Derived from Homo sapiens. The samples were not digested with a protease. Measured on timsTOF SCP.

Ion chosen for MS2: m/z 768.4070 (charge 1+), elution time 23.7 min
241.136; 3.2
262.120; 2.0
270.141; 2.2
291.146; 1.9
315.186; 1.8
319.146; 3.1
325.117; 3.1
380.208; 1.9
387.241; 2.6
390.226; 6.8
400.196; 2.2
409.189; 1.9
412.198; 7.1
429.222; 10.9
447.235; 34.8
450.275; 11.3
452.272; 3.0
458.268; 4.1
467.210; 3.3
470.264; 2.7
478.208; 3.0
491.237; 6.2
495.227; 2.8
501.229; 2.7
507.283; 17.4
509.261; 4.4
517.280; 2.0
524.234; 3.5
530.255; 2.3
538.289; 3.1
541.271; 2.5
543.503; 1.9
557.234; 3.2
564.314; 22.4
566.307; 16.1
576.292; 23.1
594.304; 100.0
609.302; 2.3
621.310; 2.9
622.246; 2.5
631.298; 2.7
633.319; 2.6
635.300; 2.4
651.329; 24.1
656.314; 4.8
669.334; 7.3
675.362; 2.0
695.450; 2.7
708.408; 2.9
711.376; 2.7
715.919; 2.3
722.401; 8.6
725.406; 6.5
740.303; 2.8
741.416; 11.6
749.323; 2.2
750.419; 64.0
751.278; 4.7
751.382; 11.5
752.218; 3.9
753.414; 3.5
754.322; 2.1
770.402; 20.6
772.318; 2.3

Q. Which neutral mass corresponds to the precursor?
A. Evaluating 1 × (m/z − 1.00728) gives 767.400 Da.

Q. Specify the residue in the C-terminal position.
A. V, that is, valine.

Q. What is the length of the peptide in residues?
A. 8 residues long.

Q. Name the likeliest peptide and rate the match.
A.
* GFGGKFGV [very high]

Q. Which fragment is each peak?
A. 450.28 (y4), 507.28 (y5), 564.31 (y6), 711.38 (y7), 262.12 (b3), 319.15 (b4), 447.24 (b5), 594.30 (b6), 651.33 (b7), 429.22 (b5-H2O), 576.29 (b6-H2O), 633.32 (b7-H2O), 291.15 (a4), 566.31 (a6), 750.42 (parent-H2O), 751.38 (parent-NH3)

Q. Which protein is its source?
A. Src substrate cortactin (CTTN, Q14247), residues 120 to 127.

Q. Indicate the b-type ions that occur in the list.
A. b3, b4, b5, b6 and b7.

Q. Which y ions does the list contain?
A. y4, y5, y6 and y7.